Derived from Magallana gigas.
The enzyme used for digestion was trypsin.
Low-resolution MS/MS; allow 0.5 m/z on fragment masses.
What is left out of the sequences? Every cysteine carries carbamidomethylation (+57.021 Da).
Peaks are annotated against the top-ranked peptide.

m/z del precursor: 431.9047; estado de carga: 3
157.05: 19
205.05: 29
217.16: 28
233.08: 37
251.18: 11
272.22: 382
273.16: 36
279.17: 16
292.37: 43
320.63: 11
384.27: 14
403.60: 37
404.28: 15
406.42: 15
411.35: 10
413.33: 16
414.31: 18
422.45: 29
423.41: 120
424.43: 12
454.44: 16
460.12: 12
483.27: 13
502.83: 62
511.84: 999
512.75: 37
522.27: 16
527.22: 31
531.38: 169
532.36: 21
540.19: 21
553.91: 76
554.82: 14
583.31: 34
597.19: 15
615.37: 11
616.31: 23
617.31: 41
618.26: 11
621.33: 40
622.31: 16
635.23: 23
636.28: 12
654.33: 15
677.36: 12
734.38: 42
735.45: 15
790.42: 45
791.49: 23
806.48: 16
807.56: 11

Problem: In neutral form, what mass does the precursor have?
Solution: Evaluating 3 × (m/z − 1.00728) gives 1292.692 Da.

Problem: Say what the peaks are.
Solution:
511.84,b_9++
272.22,y_2
531.38,y_9++
502.83,b_9-H2O++
233.08,b_2
583.31,y_5-H2O
205.05,a_2

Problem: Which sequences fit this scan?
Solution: TMLHPLLTDPR
Reliability: 99%
Alternatives: -